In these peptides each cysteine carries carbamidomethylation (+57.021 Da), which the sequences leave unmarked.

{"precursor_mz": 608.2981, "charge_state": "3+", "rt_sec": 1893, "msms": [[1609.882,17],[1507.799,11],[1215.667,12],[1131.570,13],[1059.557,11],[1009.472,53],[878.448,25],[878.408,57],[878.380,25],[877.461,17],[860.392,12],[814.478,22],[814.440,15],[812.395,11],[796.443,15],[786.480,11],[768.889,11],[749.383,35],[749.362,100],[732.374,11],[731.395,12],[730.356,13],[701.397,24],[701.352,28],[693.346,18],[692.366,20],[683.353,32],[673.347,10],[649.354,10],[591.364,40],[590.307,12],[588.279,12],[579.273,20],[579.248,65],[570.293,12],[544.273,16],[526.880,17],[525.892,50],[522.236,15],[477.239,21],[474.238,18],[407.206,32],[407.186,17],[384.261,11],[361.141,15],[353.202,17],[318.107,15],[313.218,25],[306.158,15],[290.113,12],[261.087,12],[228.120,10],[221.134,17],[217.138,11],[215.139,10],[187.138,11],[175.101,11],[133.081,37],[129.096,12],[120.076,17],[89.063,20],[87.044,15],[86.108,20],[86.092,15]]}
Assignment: SAMALGGLLMEGIGDTMR
Probability correct: 99%
Mods: none
Calculated monoisotopic mass: 1821.8787 Da
Mass error: -3.4 ppm
Bonds covered: 12 of 17
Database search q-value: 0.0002
Order not shown by the fragments: S1-M3, A4-L5, M17-R18
Fragment matches:
m/z 290.113: b3
m/z 306.158: y2
m/z 407.206: y3
m/z 474.238: b5
m/z 522.236: y4
m/z 579.248: y5
m/z 588.279: b7
m/z 683.353: b8-18
m/z 701.352: b8
m/z 749.362: y7
m/z 796.443: b9-18
m/z 814.440: b9
m/z 860.392: y8-18
m/z 878.408: y8
m/z 1131.570: b12

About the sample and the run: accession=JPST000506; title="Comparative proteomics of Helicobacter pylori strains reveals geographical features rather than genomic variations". Conditions of this sample: organism: Helicobacter pylori. Proteolytic enzyme: trypsin.